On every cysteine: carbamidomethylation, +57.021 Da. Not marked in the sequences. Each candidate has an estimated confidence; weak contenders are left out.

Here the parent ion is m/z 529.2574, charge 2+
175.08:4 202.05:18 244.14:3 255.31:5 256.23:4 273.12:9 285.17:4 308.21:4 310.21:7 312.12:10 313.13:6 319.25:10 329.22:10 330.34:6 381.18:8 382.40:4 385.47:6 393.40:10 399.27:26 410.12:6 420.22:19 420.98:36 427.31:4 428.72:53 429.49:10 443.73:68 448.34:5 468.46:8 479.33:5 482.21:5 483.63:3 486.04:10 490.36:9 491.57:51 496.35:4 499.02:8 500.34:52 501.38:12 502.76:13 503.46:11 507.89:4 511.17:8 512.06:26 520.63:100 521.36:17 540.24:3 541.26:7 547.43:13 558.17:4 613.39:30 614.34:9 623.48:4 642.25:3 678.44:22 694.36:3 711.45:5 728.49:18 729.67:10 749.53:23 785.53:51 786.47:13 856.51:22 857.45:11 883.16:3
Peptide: SNAGDITSHR
Certainty: 99%
Mods: none
Elemental formula: C41H68N16O17
Monoisotopic mass: 1056.4948 Da
Error: +5.1 ppm
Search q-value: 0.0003
Residues whose order the peaks leave open: S8-H9
Assigned peaks: 175.08 y1, 202.05 b2, 255.31 b3-H2O, 273.12 b3, 312.12 b4-H2O or y2, 393.40 y7²⁺, 399.27 y3, 427.31 b5-H2O, 428.72 y8²⁺, 486.04 y9²⁺, 500.34 y4, 501.38 y4+i, 520.63 prec-H2O²⁺, 540.24 b6-H2O, 541.26 b6-NH3, 613.39 y5, 614.34 y5+i, 642.25 b7-NH3, 711.45 y6-NH3, 728.49 y6, 729.67 y6+i, 785.53 y7, 786.47 y7+i, 856.51 y8, 857.45 y8+i

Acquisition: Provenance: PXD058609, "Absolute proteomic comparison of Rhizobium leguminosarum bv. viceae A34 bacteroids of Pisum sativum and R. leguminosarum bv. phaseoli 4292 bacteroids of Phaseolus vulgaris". Experimental condition: material: root nodule bacteroids. Peptides were produced with trypsin as the protease. MS/MS on LTQ Orbitrap, fragmentation by CID. Fragment tolerance: 0.5 m/z.